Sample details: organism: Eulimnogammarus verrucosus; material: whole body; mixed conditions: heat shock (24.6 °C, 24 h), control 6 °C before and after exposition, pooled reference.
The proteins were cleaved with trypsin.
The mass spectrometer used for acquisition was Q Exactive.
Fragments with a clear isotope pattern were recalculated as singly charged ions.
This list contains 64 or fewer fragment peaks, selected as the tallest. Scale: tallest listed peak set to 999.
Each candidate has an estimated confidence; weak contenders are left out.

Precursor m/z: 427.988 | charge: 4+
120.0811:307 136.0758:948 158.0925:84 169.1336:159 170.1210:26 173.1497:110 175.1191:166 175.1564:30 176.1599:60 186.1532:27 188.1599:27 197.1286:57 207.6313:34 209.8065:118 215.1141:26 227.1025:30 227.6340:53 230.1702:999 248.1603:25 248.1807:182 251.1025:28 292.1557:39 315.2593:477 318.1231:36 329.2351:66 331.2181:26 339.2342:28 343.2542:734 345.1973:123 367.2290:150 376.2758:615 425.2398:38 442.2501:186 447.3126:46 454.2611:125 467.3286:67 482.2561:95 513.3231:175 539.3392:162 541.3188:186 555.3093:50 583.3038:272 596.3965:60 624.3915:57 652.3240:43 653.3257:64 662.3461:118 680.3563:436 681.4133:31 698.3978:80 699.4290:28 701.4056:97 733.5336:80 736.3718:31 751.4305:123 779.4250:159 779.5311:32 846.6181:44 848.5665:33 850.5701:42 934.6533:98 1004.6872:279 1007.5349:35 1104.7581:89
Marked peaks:
136.0758: immonium Y
227.6340: b2++
230.1702: cleaved tag
292.1557: b3++
339.2342: a1+
367.2290: b1+
376.2758: y1+
425.2398: internal-PVID
454.2611: b2+
539.3392: y2+
555.3093: a3+
583.3038: b3+
662.3461: b4-H2O+
680.3563: b4+
751.4305: a5+
779.4250: b5+
1007.5349: b7+
Interpretation: [TMT6plex]-HSEPVIDYYK[TMT6plex] (confidence 0.99)
PTMs: a TMT 6/10/11-plex tag on the N-terminus and a TMT 6/10/11-plex tag on K10
Elemental formula: C74[13C]8H123N15[15N]2O22
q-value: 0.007
Order not shown by the fragments: I6-D7